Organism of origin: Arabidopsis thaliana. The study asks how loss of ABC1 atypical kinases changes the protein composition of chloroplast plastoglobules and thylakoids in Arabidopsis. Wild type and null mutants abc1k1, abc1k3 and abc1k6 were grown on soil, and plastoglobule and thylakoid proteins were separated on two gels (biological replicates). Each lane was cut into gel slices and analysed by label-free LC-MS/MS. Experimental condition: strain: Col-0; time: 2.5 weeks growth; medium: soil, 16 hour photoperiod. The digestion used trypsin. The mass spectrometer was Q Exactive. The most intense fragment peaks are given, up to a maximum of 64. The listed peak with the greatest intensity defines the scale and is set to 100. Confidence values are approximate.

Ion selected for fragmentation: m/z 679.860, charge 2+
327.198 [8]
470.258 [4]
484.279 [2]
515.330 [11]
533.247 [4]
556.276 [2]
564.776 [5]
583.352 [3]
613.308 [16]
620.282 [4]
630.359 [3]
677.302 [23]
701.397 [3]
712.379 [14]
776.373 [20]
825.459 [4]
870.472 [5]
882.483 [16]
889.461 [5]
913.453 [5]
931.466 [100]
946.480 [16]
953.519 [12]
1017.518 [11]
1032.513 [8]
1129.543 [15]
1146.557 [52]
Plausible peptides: {"VELAGLVGSGPM(+15.99)GR": "98%"}
PTMs: oxidation on M12
Molecular formula: C57H99N17O19S
Calculated mass: 1357.7024 Da
Intensity explained: 41%
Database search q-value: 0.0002
Fragment assignments: 677.302 = y7+, 776.373 = y8+, 946.480 = y10+, 882.483 = y10-CH4SO+, 613.308 = y7-CH4SO+, 712.379 = y8-CH4SO+, 953.519 = y11-CH4SO+, 1017.518 = y11+, 889.461 = y9+, 470.258 = b5+, 620.282 = y6+, 533.247 = y5+, 825.459 = y9-CH4SO+, 583.352 = b6+